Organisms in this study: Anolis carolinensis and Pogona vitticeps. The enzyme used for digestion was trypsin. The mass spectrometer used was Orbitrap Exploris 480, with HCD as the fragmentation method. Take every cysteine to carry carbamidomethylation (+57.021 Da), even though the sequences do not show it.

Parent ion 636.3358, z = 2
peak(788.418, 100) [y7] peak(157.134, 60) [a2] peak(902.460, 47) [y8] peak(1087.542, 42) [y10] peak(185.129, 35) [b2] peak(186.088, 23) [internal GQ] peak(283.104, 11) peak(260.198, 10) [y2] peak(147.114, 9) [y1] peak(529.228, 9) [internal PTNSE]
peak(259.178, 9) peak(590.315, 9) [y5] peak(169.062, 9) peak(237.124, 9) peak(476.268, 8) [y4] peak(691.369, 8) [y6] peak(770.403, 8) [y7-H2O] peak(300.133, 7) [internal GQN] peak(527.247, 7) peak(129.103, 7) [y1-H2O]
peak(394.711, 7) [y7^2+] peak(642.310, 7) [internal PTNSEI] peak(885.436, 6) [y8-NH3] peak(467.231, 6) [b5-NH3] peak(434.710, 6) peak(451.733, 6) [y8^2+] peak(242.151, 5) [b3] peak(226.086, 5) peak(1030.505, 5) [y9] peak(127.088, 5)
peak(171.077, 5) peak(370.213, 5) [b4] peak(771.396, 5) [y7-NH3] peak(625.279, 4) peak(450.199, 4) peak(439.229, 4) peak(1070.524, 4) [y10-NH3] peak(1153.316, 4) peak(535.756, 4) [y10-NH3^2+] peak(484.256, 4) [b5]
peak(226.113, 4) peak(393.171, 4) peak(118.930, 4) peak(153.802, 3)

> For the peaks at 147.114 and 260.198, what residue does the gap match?
The interval measures 113.084 and matches leucine or isoleucine (L/I), residue mass 113.084.

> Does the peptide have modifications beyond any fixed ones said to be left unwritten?
The answer is no.

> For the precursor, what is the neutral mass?
Multiplying (m/z − 1.00728) by 2 gives a neutral mass of 1270.657 Da.

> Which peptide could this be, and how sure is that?
ALGQNPTNSEIK [99%]

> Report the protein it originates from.
Calglandulin (MYL1, A0A6J0SRC1, Pogona vitticeps), residues 76 to 87.